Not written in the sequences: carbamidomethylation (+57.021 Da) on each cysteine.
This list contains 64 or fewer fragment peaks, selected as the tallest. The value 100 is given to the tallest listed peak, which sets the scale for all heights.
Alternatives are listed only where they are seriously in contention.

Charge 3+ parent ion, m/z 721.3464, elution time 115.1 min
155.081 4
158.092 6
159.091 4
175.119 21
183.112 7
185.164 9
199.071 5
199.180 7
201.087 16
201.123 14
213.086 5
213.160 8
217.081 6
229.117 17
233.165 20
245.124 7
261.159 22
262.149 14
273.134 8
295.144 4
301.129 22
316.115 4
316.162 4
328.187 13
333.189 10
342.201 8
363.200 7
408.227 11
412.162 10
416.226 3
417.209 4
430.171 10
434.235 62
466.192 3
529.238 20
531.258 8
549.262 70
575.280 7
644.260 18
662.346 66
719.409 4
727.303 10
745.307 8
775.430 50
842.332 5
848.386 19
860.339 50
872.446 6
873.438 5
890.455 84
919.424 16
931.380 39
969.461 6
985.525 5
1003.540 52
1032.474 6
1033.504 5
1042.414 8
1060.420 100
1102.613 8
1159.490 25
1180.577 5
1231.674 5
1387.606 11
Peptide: HYEVDTDAEVLDLLDTASR, confident
Mods: none
Elemental formula: C92H144N24O36
Calculated mass: 2161.0175 Da
Backbone bonds with an ion: 17 of 18
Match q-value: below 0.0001
Order not fixed by the main ion series: H1-Y2
Peak assignments: {"b9": 1060.420, "y8": 890.455, "y5": 549.262, "y6": 662.346, "y4": 434.235, "y9": 1003.540, "b7": 860.339, "y7": 775.430, "b8": 931.380, "b10": 1159.490, "b2": 301.129, "y1": 175.119, "b4": 529.238, "b5": 644.260, "internal-EV": 229.117, "internal-AE": 201.087, "y2": 262.149, "internal-EV-CO": 201.123, "internal-VLD": 328.187, "b12": 1387.606, "y3": 333.189, "b3": 430.171, "b6-H2O": 727.303, "b3-H2O": 412.162, "internal-VL-CO": 185.164, "b9-H2O": 1042.414, "internal-VL": 213.160, "a2": 273.134, "internal-EVL": 342.201, "y10": 1102.613, "b6": 745.307, "y2-NH3": 245.124, "y8-H2O": 872.446, "y1-NH3": 158.092, "internal-DT": 217.081, "b7-H2O": 842.332, "y9-H2O": 985.525, "y8-NH3": 873.438, "internal-DT-H2O": 199.071, "y3-NH3": 316.162, "internal-DAE": 316.115, "y4-NH3": 417.209, "b8++": 466.192, "y4-H2O": 416.226}
Looks chimeric with: IFFIAWSPDTSR (2+, m/z 720.37): b2 261.159, y3 363.200, b3 408.227, y5 575.280, y7 848.386, y8 919.424

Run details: Organism: Glycine max. Soybean seeds were inoculated with the rhizobacteria Rhizobium sp. SL42, Hydrogenophaga sp. SL48, or both, with or without Bradyrhizobium japonicum, and grown under optimal or 150 mM NaCl conditions. Leaf proteomes were compared between inoculated and control plants to study growth promotion and salt stress responses. Protein cleavage by trypsin. These spectra were measured on Q Exactive HF.